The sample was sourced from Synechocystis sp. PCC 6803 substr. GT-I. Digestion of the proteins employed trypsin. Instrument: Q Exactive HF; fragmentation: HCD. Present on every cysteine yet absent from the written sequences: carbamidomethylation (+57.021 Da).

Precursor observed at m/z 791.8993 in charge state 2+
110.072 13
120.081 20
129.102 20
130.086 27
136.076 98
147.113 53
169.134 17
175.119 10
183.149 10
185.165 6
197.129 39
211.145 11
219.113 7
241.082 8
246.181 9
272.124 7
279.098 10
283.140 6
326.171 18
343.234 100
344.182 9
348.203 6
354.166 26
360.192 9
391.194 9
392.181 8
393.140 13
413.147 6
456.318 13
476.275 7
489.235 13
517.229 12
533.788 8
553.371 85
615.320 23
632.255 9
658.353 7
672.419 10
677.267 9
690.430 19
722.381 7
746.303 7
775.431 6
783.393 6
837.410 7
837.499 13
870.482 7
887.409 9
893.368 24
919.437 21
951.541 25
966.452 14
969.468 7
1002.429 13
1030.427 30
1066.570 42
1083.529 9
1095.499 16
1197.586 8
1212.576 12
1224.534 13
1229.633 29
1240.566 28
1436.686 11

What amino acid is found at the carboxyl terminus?
That is lysine (K).

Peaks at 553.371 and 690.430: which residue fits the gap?
That is a gap of 137.059, so it matches histidine (H) (residue mass 137.059).

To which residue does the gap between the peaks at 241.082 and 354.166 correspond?
Gap of 113.084 observed, consistent with residue mass 113.084 for leucine or isoleucine (L/I).

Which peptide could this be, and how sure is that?
(pyro)-QEIYDNFHPLPVK (very strong, 99%)

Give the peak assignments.
110.07 = H immonium | 120.08 = F immonium | 129.10 = y1-H2O | 130.09 = y1-NH3 | 136.08 = Y immonium | 147.11 = y1 | 169.13 = internal PV-CO | 183.15 = internal PL-CO | 197.13 = internal PV | 211.15 = internal PL | 241.08 = b2 | 246.18 = y2 | 279.10 = internal YD | 326.17 = a3 | 343.23 = y3 | 348.20 = internal HPL | 354.17 = b3 | 392.18 = internal IYD | 393.14 = internal YDN | 456.32 = y4 | 476.28 = y8²⁺ | 489.24 = a4 | 517.23 = b4 | 533.79 = y9²⁺ | 553.37 = y5 | 615.32 = y10²⁺ | 632.26 = b5 | 690.43 = y6 | 746.30 = b6 | 783.39 = parent-NH3²⁺ | 837.50 = y7 | 893.37 = b7 | 951.54 = y8 | 1002.43 = a8 | 1030.43 = b8 | 1066.57 = y9 | 1212.58 = a10 | 1229.63 = y10 | 1240.57 = b10 | 1436.69 = b12

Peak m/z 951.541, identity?
The peak at m/z 951.541 comes from y8, that is, the last 8 residues (NFHPLPVK), charge 1+.